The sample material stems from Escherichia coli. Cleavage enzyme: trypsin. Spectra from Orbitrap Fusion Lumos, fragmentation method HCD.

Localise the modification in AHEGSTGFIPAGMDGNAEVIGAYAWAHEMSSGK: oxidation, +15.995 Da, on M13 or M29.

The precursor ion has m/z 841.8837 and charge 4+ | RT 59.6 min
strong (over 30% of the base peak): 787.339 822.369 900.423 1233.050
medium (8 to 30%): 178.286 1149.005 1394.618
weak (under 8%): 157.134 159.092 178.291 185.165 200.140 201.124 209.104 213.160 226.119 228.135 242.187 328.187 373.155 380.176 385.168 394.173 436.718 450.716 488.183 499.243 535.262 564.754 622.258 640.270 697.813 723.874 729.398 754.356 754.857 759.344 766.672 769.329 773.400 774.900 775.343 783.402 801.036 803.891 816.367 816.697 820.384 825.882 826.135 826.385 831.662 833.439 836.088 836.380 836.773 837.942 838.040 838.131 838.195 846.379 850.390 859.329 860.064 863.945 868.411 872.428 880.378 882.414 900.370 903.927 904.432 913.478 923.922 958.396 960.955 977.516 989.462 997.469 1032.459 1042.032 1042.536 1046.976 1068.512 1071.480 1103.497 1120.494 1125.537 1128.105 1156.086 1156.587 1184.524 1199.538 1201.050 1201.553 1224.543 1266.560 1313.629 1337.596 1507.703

M13 is the site: AHEGSTGFIPAGM(ox)DGNAEVIGAYAWAHEMSSGK. Ion evidence (y16^2 at 868.411, y20^2 at 1046.976 and y13 at 1394.618) fits M13, not M29.

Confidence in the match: confident, 99%
What each peak is: 159.092 -> W immonium | 185.165 -> internal VI-CO | 209.104 -> b2 | 213.160 -> internal VI | 226.119 -> internal PAG | 373.155 -> internal PAGM(ox) | 385.168 -> b8-H2O^2 | 394.173 -> b8^2 | 450.716 -> b9^2 | 488.183 -> internal PAGM(ox)D | 499.243 -> b10^2 | 622.258 -> b7-H2O | 640.270 -> b7 | 697.813 -> y13^2 | 754.356 -> y14^2 | 759.344 -> a8 | 769.329 -> b8-H2O | 775.343 -> y7 | 787.339 -> b8 | 803.891 -> y15^2 | 822.369 -> y24^3 | 825.882 -> prec-CH4SO^4 | 826.135 -> prec-CH4SO^4 M+1 | 826.385 -> prec-CH4SO^4 M+2 | 846.379 -> y8 | 860.064 -> y25^3 | 868.411 -> y16^2 | 872.428 -> a9 | 882.414 -> b9-H2O | 900.423 -> b9 | 903.927 -> y17^2 | 904.432 -> y17^2 M+1 | 960.955 -> y18^2 | 989.462 -> y19^2 | 997.469 -> b10 | 1032.459 -> y9 | 1046.976 -> y20^2 | 1068.512 -> b11 | 1103.497 -> y10 | 1120.494 -> y21^2 | 1125.537 -> b12 | 1149.005 -> y22^2 | 1184.524 -> y23^2 | 1201.050 -> y24-CH4SO^2 | 1201.553 -> y24-CH4SO^2 M+1 | 1224.543 -> y24-NH3^2 | 1233.050 -> y24^2 | 1266.560 -> y11 | 1337.596 -> y12 | 1394.618 -> y13 | 1507.703 -> y14